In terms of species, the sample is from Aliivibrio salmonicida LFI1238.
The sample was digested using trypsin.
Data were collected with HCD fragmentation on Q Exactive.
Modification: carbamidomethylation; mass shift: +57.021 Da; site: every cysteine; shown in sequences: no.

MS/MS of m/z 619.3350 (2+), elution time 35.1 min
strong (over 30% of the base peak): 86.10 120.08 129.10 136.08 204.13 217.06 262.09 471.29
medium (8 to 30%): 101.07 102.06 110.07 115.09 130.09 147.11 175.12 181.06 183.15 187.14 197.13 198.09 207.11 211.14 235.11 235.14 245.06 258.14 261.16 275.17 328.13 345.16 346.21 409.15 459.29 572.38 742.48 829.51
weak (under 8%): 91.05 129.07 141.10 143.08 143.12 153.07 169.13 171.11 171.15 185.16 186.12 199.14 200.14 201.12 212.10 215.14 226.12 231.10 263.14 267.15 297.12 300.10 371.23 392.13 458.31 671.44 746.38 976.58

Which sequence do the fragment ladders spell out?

Converting the precursor at m/z 619.3350 (2+) to neutral mass gives 1236.655 Da.

For the y series, read from the C-terminus and start from water plus a proton (19.018):
y1 147.11: +128.09 = K
y2 204.13: +57.02 = G
y3 275.17: +71.04 = A
y4 346.21: +71.04 = A
y5 459.29: +113.08 = L/I
y6 572.38: +113.09 = L/I
y7 671.44: +99.06 = V
y8 742.48: +71.04 = A
y9 829.51: +87.03 = S
y10 976.58: +147.07 = F
Last y ion to MH+: 261.08 = a gap (could be C(+57.02) + T, or M(+15.99) + N, in either order)

b-ion ladder, read starting at the N-terminus, from a single proton (1.007):
b2 262.09: +261.08 = a gap (could be C(+57.02) + T, or M(+15.99) + N, in either order)
b3 409.15: +147.06 = F

Combined: <gap 261.08>FSAVLLAAGK. These steps give only the mass of each gap. I and L are not distinguished.

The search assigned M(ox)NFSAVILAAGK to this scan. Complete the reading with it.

261.08: M(ox)N, 261.078 by calculation
Its calculated mass is 1236.654 Da, and the precursor gives 1236.655.

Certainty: high
Peak identities: 86.10 (immonium L/I), 101.07 (int AG-CO), 115.09 (int AA-CO), 120.08 (immonium F), 129.07 (int AG), 129.10 (y1-H2O), 130.09 (y1-NH3), 143.08 (int AA), 143.12 (int AV-CO), 147.11 (y1), 171.11 (int AV), 186.12 (y2-H2O), 198.09 (b2-CH4SO), 204.13 (y2), 207.11 (int FS-CO), 235.11 (int FS), 245.06 (b2-NH3), 258.14 (y3-NH3), 262.09 (b2), 275.17 (y3), 345.16 (b3-CH4SO), 346.21 (y4), 371.23 (int SAVI), 392.13 (b3-NH3), 409.15 (b3), 459.29 (y5), 572.38 (y6), 671.44 (y7), 742.48 (y8), 829.51 (y9), 976.58 (y10)